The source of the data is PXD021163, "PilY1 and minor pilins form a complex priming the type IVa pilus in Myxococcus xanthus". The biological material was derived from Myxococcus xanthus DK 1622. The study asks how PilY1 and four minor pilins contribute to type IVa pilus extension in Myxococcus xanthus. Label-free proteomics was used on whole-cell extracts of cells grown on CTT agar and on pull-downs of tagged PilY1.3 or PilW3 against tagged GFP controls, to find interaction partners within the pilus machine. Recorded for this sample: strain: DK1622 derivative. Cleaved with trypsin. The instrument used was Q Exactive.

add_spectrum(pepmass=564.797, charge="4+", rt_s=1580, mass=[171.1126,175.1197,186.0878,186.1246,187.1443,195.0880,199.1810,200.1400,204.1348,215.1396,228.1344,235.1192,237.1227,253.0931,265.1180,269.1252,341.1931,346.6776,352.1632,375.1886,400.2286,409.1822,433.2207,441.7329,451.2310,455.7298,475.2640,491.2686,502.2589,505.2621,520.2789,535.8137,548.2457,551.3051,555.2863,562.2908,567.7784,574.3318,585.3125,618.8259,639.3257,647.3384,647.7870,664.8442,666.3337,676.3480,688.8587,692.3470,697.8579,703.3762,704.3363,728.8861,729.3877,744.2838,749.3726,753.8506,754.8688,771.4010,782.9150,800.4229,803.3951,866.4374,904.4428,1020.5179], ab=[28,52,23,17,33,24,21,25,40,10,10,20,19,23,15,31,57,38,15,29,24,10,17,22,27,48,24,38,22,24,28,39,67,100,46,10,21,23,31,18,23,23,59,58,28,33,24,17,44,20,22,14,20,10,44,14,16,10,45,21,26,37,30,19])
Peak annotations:
y2 204.1348
y3 341.1931
y5 555.2863
y6 692.3470
y6^2+ 346.6776
y7 749.3726
y7^2+ 375.1886
y10 1020.5179
b3 433.2207
b4 548.2457
b5 676.3480
b7^2+ 455.7298
b8^2+ 505.2621
b9^2+ 562.2908
b10^2+ 618.8259
b11^2+ 647.3384
b12^2+ 697.8579
b14^2+ 782.9150
b17^3+ 639.3257
y2-H2O 186.1246
y10-NH3^2+ 502.2589
y13-H2O^2+ 664.8442
b12-H2O^2+ 688.8587
IG internal 171.1126
TI-CO internal 187.1443
GH internal 195.0880
NI-CO internal 200.1400
TI internal 215.1396
NI internal 228.1344
PH internal 235.1192
DH internal 253.0931
HVD internal 352.1632
RN[Deamidated]K internal 400.2286
GHVD internal 409.1822
Leading candidate: FERN[Deamidated]KPHVNIGTIGHVDHGK
Assignment confidence: very high, 98%
Modified residues: deamidation on N4; Molecular formula: C99H154N32O29; Monoisotopic mass: 2255.1559 Da; Explained intensity: 54%; Backbone bonds with an ion: 14 of 19; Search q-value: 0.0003; Neutral mass: 2255.159 Da